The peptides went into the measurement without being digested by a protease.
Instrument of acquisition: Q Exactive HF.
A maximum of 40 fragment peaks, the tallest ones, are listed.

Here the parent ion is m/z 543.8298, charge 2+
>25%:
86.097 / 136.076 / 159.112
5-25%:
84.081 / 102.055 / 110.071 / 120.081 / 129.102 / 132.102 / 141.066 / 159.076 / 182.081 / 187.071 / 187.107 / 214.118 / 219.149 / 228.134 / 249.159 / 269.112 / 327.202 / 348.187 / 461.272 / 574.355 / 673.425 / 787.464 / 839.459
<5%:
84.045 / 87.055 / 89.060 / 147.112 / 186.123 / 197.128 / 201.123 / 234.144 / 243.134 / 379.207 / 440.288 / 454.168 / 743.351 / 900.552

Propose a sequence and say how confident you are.
SVINVLINSK - 99%

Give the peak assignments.
y1 at 147.11, y2 at 234.14, y3 at 348.19, y4 at 461.27, y5 at 574.36, y6 at 673.43, y7 at 787.46, y8 at 900.55, b2 at 187.11, y1-18 at 129.10, a2 at 159.11, int. NV-28 at 186.12, int. NV at 214.12, int. IN at 228.13, int. VIN at 327.20, int. INVL at 440.29, Imm-K-17 at 84.08, Imm-L/I at 86.10, Imm-N at 87.06

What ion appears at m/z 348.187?
m/z 348.187 represents y3, namely the last 3 residues (NSK), charge 1+.